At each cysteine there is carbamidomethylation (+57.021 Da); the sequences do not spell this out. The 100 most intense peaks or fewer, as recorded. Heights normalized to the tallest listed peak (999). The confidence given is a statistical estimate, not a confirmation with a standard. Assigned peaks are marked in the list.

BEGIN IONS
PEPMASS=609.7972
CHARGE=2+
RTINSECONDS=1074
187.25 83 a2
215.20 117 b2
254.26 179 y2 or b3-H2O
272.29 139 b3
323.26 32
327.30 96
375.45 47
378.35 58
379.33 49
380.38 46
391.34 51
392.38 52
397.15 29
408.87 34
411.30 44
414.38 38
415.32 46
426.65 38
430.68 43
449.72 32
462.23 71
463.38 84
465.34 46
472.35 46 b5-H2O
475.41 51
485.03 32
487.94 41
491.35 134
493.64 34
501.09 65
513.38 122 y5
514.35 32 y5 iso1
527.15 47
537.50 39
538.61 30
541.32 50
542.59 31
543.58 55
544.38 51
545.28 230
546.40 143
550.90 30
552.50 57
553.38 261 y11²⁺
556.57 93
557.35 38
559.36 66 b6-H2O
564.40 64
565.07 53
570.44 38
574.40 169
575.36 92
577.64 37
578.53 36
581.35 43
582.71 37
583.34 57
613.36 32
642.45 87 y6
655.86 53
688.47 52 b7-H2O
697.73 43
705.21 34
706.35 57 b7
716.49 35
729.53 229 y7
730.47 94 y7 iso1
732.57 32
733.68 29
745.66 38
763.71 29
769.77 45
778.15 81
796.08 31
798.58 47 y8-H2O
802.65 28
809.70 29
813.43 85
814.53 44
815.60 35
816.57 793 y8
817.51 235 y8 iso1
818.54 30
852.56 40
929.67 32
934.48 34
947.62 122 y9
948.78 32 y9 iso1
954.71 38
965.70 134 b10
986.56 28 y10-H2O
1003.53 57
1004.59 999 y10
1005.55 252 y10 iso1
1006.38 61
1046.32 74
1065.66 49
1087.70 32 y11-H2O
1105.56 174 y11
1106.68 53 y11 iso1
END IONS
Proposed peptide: ITGMSSEGSDVK(+8), probability 99%
Backbone bonds with an ion: 8 of 11
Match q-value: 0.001
Measured neutral mass: 1217.580 Da
Residues the ladder does not order: G8-D10, V11-K12

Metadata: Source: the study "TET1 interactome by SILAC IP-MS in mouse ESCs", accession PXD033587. Material from Mus musculus was analysed. Recorded for this sample: material: embryonic stem cells; silac mix: empty vector IP (light) vs Tet1 FLAG IP (heavy). The digestion used trypsin. Spectra were acquired by CID fragmentation; the instrument was LTQ Orbitrap Velos. MS2 resolution: low (0.5 m/z tolerance).